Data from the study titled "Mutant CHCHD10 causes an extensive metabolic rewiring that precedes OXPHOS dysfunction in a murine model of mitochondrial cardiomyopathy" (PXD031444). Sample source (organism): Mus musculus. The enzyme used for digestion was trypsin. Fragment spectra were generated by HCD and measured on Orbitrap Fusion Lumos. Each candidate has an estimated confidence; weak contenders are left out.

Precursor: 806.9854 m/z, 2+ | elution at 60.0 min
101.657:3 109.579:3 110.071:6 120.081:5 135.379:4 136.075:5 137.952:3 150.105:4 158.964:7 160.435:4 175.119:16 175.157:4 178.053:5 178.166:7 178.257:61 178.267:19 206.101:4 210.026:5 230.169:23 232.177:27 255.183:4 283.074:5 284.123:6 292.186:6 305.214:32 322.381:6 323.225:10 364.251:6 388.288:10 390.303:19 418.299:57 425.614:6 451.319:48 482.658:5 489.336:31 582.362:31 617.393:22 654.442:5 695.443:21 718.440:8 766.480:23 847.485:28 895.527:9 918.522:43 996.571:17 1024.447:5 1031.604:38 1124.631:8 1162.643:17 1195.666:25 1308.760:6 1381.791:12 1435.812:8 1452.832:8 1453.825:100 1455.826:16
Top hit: [TMTpro]-LAQTEALMK[TMTpro] (prob. 0.99)
Modifications: a TMTpro tag on the N-terminus and a TMTpro tag on K9; Monoisotopic mass: 1611.9515 Da; Error: +2.9 ppm; Matched intensity: 52%; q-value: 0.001; Neutral mass: 1611.956 Da; Termini: one end was not made by the enzyme; Order not fixed by the main ion series: none
Assignments:
101.657 3 unknown
109.579 3 unknown
110.071 6 unknown
120.081 5 unknown
135.379 4 unknown
136.075 5 unknown
137.952 3 unknown
150.105 4 unknown
158.964 7 unknown
160.435 4 unknown
175.119 16 unknown
175.157 4 unknown
178.053 5 unknown
178.166 7 unknown
178.257 61 unknown
178.267 19 unknown
206.101 4 unknown
210.026 5 unknown
230.169 23 unknown
232.177 27 unknown
255.183 4 unknown
283.074 5 unknown
284.123 6 unknown
292.186 6 unknown
305.214 32 cleaved tag
322.381 6 unknown
323.225 10 unknown
364.251 6 unknown
388.288 10 unknown
390.303 19 a1
418.299 57 b1
425.614 6 unknown
451.319 48 y1
482.658 5 unknown
489.336 31 b2
582.362 31 y2
617.393 22 b3
654.442 5 unknown
695.443 21 y3
718.440 8 b4
766.480 23 y4
847.485 28 b5
895.527 9 y5
918.522 43 b6
996.571 17 y6
1024.447 5 unknown
1031.604 38 b7
1124.631 8 y7
1162.643 17 b8
1195.666 25 y8
1308.760 6 unknown
1381.791 12 unknown
1435.812 8 unknown
1452.832 8 unknown
1453.825 100 unknown
1455.826 16 unknown